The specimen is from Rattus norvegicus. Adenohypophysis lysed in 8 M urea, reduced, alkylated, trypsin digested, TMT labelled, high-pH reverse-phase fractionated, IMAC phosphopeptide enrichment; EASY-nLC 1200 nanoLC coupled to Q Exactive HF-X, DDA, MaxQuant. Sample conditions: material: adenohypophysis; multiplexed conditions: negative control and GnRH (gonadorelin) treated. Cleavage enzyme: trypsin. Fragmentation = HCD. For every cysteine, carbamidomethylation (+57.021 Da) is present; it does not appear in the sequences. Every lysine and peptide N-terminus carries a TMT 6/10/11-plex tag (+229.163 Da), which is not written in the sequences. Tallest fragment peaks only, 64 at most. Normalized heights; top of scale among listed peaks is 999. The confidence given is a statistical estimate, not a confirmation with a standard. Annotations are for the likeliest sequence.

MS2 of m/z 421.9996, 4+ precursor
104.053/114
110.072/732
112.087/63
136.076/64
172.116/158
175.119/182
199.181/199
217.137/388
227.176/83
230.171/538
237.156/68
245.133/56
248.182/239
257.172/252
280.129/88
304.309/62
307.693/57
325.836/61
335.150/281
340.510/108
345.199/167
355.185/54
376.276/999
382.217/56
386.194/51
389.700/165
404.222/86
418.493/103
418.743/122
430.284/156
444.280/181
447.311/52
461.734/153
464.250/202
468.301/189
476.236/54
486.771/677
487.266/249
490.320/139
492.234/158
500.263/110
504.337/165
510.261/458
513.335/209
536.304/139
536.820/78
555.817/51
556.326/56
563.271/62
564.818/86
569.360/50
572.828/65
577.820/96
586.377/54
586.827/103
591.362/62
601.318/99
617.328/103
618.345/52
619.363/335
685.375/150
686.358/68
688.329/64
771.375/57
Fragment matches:
mz,ion
376.276,y1 +K
513.335,y2 +H
257.172,y2^2
307.693,y3^2 +T
430.284,b2 +TV
486.771,b7^2
536.304,b8^2 +V
586.827,b9^2 +T
569.360,b3-17
577.820,b9-18^2
110.072,immonium H
112.087,immonium R-17
230.171,tag ion
Peptide: TVRPSSDVTHK
Confidence in the match: 99%
Competing matches: none found
Mods: only the fixed ones | Error: +1.1 ppm | Share of listed intensity explained: 38% | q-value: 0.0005 | Measured neutral mass: 1683.969 Da | Stretches of unproven order: T1-V2, R3-D7